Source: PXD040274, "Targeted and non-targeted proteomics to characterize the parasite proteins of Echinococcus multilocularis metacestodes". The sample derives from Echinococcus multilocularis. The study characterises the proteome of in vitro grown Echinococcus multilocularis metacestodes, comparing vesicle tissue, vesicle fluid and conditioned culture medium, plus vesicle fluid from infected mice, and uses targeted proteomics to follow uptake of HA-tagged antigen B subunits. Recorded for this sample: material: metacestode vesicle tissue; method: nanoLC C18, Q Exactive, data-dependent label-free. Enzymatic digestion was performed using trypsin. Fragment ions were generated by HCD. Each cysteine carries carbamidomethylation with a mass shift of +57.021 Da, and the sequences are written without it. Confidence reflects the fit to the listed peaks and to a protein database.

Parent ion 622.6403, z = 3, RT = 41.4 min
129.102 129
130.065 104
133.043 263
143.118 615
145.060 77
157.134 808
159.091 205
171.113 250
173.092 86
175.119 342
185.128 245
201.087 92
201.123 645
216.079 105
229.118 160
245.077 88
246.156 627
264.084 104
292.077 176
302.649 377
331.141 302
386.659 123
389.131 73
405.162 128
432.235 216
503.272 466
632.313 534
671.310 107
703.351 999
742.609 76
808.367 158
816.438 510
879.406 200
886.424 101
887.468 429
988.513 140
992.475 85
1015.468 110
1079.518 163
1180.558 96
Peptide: AISGEDLTSLAHYFDAR
Est. probability: 99%
Alternatives: -
Molecular formula: C82H124N22O28
Monoisotopic mass: 1864.8955 Da
Intensity explained: 27%
Cleavages seen: 9 of 16
Source protein: WD40 repeat and fyve domain containing protein (EmuJ_000727500, A0A068Y5A3)
Species: Echinococcus multilocularis
Observed mass: 1864.899 Da
Marked peaks: 157.134 a2, 175.119 y1, 185.128 b2, 246.156 y2, 671.310 y5, 808.367 y6, 879.406 y7, 992.475 y8, 1079.518 y9, 1180.558 y10
Likely co-fragmented peptide: AVCMLSNTTAIAEAWAR, charge 3, m/z 622.31; its peaks: 171.113 b2, 331.141 b3, 432.235 y3, 503.272 y4, 632.313 y5, 703.351 y6, 887.468 y8, 988.513 y9